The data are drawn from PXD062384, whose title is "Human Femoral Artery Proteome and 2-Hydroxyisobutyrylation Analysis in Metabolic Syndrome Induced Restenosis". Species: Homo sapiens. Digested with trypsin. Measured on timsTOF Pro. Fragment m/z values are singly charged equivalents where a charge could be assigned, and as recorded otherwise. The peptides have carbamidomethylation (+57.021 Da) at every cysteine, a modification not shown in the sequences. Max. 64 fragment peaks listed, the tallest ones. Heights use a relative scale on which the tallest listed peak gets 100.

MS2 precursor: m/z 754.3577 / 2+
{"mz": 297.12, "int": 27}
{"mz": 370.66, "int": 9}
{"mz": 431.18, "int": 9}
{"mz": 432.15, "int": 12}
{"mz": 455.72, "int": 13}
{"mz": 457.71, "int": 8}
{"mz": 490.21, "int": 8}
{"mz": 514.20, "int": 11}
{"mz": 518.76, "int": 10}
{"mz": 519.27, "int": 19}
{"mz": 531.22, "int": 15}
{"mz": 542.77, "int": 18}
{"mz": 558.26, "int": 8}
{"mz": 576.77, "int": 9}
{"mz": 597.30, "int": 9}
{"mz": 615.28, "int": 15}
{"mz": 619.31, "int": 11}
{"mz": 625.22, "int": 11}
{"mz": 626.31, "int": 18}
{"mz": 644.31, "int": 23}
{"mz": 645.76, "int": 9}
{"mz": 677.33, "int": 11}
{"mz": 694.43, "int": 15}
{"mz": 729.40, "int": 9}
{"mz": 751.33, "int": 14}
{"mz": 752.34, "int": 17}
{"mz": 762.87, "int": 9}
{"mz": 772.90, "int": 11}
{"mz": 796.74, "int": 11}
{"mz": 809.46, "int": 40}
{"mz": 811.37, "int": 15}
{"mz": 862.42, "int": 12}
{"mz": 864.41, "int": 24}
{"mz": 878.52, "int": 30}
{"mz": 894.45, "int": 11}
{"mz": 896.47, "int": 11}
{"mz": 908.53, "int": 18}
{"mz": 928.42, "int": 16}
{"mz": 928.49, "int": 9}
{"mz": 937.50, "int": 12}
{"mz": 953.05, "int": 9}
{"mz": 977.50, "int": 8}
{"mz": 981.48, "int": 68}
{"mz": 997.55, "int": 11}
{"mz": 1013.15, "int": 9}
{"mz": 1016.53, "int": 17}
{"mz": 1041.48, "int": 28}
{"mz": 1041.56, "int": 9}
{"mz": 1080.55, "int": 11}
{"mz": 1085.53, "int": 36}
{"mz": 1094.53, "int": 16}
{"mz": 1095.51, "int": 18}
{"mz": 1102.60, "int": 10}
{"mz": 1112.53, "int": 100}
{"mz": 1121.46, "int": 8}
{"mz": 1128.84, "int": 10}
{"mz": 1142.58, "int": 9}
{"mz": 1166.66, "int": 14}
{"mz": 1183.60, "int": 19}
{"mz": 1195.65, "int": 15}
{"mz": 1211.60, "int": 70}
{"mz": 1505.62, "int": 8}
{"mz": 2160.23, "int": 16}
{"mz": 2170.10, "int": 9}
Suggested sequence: VAACELLHSMVMF, probability 99%
Mods: only the fixed ones; Elemental formula: C66H106N16O18S3; Theoretical neutral mass: 1506.7033 Da; Precursor mass error: -1.6 ppm; Explained intensity: 37%; Cleavages seen: 7 of 12; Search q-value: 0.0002; Protein match: DNA-dependent protein kinase catalytic subunit (PRKDC, P78527); Location: 928-940; Protein's organism: Homo sapiens; Neutral mass: 1506.701 Da; Peptide ends: one end was not made by the enzyme
Peak identities: [(432.15, "AACE internal"), (531.22, "b5"), (597.30, "b11-H2O(2+)"), (626.31, "b6-H2O"), (644.31, "b6"), (751.33, "y6"), (864.41, "y7"), (894.45, "b8"), (977.50, "y8"), (981.48, "b9"), (1094.53, "b10-H2O"), (1112.53, "b10"), (1183.60, "a11"), (1211.60, "b11")]